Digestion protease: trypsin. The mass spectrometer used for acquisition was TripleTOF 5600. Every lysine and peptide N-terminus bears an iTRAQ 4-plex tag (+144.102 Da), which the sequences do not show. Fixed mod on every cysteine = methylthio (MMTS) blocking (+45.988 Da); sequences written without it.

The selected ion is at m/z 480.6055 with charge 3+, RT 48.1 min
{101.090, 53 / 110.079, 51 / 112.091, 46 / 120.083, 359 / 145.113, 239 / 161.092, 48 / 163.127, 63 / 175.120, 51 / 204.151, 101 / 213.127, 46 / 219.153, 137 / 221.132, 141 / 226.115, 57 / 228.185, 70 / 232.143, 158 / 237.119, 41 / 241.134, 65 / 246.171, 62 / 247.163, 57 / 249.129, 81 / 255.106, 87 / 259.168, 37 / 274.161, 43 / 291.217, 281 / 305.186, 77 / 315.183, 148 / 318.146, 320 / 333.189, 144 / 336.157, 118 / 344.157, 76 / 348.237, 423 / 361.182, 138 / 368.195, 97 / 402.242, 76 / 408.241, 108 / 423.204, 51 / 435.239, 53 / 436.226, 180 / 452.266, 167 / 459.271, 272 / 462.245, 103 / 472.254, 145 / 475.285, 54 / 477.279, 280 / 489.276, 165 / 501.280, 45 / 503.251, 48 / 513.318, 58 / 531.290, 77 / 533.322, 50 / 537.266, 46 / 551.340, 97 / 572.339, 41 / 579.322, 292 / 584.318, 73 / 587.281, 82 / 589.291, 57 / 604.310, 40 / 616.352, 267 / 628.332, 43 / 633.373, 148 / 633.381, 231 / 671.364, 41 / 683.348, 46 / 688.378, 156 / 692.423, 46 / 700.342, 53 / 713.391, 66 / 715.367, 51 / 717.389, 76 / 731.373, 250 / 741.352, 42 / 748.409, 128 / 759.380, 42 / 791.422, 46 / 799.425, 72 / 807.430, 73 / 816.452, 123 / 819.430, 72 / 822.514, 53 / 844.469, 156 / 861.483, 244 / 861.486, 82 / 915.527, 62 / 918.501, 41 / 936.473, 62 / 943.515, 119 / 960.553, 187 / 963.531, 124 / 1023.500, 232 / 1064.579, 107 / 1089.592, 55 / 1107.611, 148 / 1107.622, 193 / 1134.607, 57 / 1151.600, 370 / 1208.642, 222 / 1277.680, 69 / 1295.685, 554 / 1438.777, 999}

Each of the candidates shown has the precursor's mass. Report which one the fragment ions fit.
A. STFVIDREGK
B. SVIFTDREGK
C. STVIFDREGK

A, sequence STFVIDREGK.

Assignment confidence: 99%
What each peak is:
120.083: F immonium
232.143: b1
291.217: y1
315.183: b2-H2O
333.189: b2
348.237: y2
452.266: a3
459.271: y3-H2O
462.245: b3-H2O
477.279: y3
579.322: b4
616.352: y4-NH3
633.381: y4
692.423: b5
731.373: y5-NH3
748.409: y5
807.430: b6
844.469: y6-NH3
861.486: y6
943.515: y7-NH3
960.553: y7
963.531: b7
1107.622: y8